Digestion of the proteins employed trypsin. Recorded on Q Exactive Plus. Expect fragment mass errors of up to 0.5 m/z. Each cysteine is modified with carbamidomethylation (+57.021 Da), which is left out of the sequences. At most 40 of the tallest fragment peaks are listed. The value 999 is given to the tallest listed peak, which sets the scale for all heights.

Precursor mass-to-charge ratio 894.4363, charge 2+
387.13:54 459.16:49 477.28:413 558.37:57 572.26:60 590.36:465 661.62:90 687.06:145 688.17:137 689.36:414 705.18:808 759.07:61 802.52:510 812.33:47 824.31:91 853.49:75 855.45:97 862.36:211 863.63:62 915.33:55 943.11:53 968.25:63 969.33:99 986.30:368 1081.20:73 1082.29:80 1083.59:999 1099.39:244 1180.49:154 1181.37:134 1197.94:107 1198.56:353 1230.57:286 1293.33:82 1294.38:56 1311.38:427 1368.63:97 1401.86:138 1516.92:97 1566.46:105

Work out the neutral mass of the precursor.
Neutral mass: 1786.858 Da; formula: (m/z − 1.00728) × 2.

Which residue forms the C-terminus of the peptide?
That is lysine (K).

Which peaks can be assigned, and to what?
477.28 y5
590.36 y6 +I
689.36 y7 +V
802.52 y8 +L
1083.59 y11 +PLA
1230.57 y12 +M[+15.9949]
1401.86 y14 +GN
1516.92 y15 +D
759.07 y15(2+)
824.31 y16(2+) +M
387.13 b3 +[+26.0157]-NMD
558.37 b5 +GN
705.18 b6 +M[+15.9949]
915.33 b8 +PL
986.30 b9 +A
1099.39 b10 +L
1198.56 b11 +V
1311.38 b12 +I
1368.63 b13 +G
459.16 y5-H2O
572.26 y6-H2O
855.45 y9-H2O
687.06 b6-H2O
968.25 b9-H2O
969.33 b9-NH3
1082.29 b10-NH3
1180.49 b11-H2O
1181.37 b11-H2O 13C

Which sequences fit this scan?
[+26.0157]-NMDGNM[+15.9949]PLALVIGSEGK (fairly high)

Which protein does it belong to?
Putative TrmH family tRNA/rRNA methyltransferase YacO (yacO, Q06753), residues 186 to 202.

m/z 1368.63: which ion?
At m/z 1368.63: b13, corresponding to the first 13 residues (NMDGNMPLALVIG), charge 1+.